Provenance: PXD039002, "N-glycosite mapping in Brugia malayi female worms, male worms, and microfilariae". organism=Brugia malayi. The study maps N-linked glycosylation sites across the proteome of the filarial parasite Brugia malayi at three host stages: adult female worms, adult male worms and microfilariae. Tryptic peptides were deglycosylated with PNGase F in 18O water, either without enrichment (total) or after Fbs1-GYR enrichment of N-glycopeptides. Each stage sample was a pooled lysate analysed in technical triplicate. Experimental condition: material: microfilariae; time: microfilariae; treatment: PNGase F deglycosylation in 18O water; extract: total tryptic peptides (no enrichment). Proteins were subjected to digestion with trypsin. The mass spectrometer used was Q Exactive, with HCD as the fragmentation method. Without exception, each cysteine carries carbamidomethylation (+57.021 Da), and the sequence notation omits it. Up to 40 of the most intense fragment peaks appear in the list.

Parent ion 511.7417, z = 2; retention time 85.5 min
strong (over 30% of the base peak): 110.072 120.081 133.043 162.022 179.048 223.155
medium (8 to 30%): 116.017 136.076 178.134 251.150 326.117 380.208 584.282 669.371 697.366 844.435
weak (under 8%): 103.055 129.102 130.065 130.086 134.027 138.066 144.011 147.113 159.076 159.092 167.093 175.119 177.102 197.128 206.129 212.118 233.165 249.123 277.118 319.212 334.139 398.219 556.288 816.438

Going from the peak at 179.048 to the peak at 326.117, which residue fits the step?
Difference 147.069, in line with phenylalanine (F) (residue mass 147.068).

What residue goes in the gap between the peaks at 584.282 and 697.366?
The gap equals 113.084 and corresponds to leucine or isoleucine (L/I), which has a residue mass of 113.084.

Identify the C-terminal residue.
C, cysteine.

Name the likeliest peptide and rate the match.
HIFEGLFC
Certainty: 0.98

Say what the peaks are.
mz,ion
179.05,y_1
326.12,y_2
251.15,b_2
398.22,b_3
584.28,b_5
697.37,b_6
844.44,b_7
380.21,b_3-H2O
223.16,a_2
556.29,a_5
669.37,a_6
816.44,a_7
249.12,FE-CO internal
277.12,FE internal
334.14,FEG internal
110.07,imm. H
120.08,imm. F
133.04,imm. C(cam)